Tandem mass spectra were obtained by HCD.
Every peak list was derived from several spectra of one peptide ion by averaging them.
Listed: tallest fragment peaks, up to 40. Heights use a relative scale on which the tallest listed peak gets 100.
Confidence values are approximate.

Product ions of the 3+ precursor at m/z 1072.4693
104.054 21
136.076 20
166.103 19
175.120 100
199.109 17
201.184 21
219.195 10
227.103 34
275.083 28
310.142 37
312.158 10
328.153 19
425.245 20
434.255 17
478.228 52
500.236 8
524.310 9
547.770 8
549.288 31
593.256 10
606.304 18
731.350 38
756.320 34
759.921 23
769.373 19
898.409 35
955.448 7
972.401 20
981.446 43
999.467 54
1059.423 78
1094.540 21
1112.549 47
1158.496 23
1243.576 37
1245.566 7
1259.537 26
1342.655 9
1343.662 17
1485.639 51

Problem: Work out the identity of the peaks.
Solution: y_1 +R at 175.120, y_4 +TSD at 478.228, y_5 +D at 593.256, y_6 +Y at 756.320, y_8 +TD at 972.401, y_9 +S at 1059.423, y_10 +V at 1158.496, y_11 +T at 1259.537, y_13 +PE at 1485.639, b_1 +(+304.21)-E at 434.255, b_2 +D at 549.288, b_3 +G at 606.304, b_4 +Y at 769.373, b_5 +E at 898.409, b_6 +T at 999.467, b_7 +I at 1112.549, b_8 +M at 1243.576, b_9 +V at 1342.655, b_6-18 at 981.446, b_7-18 at 1094.540, int(PE-28) at 199.109, int(PE) at 227.103, int(NC(+57.02)) at 275.083, int(PET-18) at 310.142, int(PET) at 328.153, Imm-M at 104.054, Imm-Y at 136.076

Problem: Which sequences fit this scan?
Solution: (+304.21)-EDGYETIMVNC(+57.02)NPETVSTDYDTSDR - 99%